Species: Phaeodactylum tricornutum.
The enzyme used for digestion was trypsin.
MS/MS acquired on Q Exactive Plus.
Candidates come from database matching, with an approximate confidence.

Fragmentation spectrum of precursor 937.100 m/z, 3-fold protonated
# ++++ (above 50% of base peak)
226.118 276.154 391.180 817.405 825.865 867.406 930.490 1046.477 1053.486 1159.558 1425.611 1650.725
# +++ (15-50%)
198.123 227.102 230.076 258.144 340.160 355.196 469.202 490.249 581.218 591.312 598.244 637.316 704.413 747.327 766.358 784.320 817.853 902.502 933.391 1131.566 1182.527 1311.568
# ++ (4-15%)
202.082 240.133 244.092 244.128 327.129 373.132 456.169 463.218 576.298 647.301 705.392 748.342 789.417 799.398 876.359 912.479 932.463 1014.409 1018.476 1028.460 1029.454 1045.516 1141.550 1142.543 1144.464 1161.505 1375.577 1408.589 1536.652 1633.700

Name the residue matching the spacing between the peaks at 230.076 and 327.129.
Here the gap is 97.053, a match for proline (P) with its residue mass of 97.053.

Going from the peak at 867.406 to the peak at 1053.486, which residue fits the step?
The gap amounts to 186.080; the matching residue is tryptophan (W) at residue mass 186.079.

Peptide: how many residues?
23 amino acid residues.

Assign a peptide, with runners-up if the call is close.
NDPEKYEGLIPQNEEWTEFVDEK
P(correct): 99%

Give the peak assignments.
y2 276.154, y3 391.180, y4 490.249, y5 637.316, y6 766.358, y7 867.406, y8 1053.486, y9 1182.527, y10 1311.568, y11 1425.611, y13 1650.725, y13(2+) 825.865, b2 230.076, b3 327.129, b4 456.169, b6 747.327, b8 933.391, b9 1046.477, b10 1159.558, y2-H2O 258.144, y6-H2O 748.342, y11-NH3 1408.589, y12-NH3 1536.652, y13-NH3 1633.700, b9-H2O 1028.460, b9-NH3 1029.454, b10-H2O 1141.550, a2 202.082, a9 1018.476, a10 1131.566, internal PQ-CO 198.123, internal PQ 226.118, internal PE 227.102, internal NE 244.092, internal PQN 340.160, internal PEK 355.196, internal NEE 373.132, internal YEGL 463.218, internal PQNE 469.202, internal PQNEE 598.244, internal PEKYE 647.301, internal PQNEEW 784.320, b10-H2O iso1 1142.543

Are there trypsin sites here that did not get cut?
1 skipped, after K5.

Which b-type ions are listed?
b2, b3, b4, b6, b8, b9 and b10.

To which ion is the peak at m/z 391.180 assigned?
The peak at m/z 391.180 is the ion y3, which here means the last 3 residues (DEK), charge 1+.